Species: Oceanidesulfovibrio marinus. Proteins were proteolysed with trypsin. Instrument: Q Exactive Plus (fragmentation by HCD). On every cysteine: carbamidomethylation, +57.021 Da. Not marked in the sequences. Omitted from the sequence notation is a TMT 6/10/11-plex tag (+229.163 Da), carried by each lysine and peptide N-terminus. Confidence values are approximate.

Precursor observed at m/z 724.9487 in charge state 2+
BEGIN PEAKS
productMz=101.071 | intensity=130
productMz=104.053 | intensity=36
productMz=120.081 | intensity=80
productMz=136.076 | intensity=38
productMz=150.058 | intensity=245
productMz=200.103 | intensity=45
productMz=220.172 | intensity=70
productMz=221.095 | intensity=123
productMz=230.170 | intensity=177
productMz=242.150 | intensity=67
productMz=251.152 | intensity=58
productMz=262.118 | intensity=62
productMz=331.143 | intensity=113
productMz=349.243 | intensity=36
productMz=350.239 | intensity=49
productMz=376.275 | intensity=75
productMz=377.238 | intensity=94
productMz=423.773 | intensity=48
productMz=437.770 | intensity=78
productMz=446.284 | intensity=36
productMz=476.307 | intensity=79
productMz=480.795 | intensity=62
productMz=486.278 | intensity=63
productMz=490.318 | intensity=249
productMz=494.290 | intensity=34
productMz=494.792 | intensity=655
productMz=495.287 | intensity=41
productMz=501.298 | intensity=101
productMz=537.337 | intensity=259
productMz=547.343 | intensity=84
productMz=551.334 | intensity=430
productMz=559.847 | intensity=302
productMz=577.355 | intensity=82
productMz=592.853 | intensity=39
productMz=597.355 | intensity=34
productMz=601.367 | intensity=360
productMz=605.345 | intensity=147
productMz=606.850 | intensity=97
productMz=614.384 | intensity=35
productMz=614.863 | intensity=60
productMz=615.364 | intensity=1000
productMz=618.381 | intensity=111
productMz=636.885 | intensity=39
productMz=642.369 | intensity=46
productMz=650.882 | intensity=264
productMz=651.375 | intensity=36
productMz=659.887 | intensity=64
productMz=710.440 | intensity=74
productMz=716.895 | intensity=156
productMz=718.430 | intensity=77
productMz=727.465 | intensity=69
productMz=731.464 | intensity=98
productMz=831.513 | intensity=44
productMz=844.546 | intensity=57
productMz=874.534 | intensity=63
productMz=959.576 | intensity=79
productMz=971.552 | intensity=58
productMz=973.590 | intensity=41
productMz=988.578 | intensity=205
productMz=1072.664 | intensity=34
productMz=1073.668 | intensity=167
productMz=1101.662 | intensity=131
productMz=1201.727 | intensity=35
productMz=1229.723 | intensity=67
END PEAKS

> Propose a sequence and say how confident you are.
{"FVAALLN[+0.9840]GGK": "near certain"}

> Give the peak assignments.
- 120.081: imm(F)
- 230.170: whole tag
- 349.243: a1
- 376.275: y1
- 377.238: b1
- 476.307: b2
- 490.318: y3
- 547.343: b3
- 605.345: y4
- 618.381: b4
- 718.430: y5
- 731.464: b5
- 831.513: y6
- 844.546: b6
- 959.576: b7
- 973.590: y8
- 1072.664: y9

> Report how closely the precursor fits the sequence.
Error +1.7 ppm vs. calculated m/z 724.9475.